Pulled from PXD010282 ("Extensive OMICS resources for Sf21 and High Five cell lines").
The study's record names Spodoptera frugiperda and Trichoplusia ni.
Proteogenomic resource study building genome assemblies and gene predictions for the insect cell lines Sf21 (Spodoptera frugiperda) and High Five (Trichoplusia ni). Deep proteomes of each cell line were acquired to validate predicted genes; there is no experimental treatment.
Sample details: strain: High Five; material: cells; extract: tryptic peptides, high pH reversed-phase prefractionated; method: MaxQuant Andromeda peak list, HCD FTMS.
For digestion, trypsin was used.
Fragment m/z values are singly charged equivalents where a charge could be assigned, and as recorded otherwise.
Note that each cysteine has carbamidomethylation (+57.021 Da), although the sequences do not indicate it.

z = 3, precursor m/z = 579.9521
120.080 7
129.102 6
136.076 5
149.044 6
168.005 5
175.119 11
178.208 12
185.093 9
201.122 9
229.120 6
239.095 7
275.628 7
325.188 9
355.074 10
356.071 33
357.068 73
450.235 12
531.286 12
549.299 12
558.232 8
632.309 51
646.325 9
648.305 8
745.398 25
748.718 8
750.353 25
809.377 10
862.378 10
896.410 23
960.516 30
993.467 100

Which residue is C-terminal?
Arginine, i.e. R.

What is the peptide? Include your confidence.
1) KYEPNIPSYDNIER (confidence 99%)

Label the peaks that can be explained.
136.076 = immonium Y, 175.119 = y1, 185.093 = int PS, 325.188 = int PNI, 531.286 = y4, 632.309 = b5, 646.325 = y5, 745.398 = b6, 809.377 = y6, 896.410 = y7, 993.467 = y8

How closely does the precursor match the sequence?
The expected m/z is 579.9529, making the error -1.4 ppm.